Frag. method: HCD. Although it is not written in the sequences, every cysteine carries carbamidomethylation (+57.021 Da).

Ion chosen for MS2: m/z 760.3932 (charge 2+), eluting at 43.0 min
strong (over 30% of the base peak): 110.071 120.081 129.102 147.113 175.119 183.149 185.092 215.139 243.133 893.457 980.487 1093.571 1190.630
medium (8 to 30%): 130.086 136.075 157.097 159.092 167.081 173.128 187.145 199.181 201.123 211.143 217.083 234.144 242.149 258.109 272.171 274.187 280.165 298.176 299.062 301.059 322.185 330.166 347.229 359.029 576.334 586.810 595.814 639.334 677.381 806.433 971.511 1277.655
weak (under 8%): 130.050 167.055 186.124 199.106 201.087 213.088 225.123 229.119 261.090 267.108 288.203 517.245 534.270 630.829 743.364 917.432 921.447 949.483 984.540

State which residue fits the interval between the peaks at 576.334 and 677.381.
Gap: 101.047 | Match: threonine (T) | Residue mass: 101.048

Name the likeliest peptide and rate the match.
LESPLSSETTQLSK
Posterior probability: 0.99

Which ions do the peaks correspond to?
129.10,y1-H2O
130.09,y1-NH3
147.11,y1
157.10,internal SP-CO
167.08,internal SP-H2O
173.13,internal LS-CO
183.15,internal PL-CO
185.09,internal SP
201.12,internal LS
211.14,internal PL
215.14,a2
217.08,internal ES
225.12,b2-H2O
234.14,y2
242.15,internal QL
243.13,b2
280.17,internal SPL-H2O
298.18,internal SPL
330.17,b3
347.23,y3
576.33,y5
586.81,y11-H2O^2
595.81,y11^2
639.33,y12^2
677.38,y6
806.43,y7
893.46,y8
980.49,y9
1093.57,y10
1190.63,y11
1277.66,y12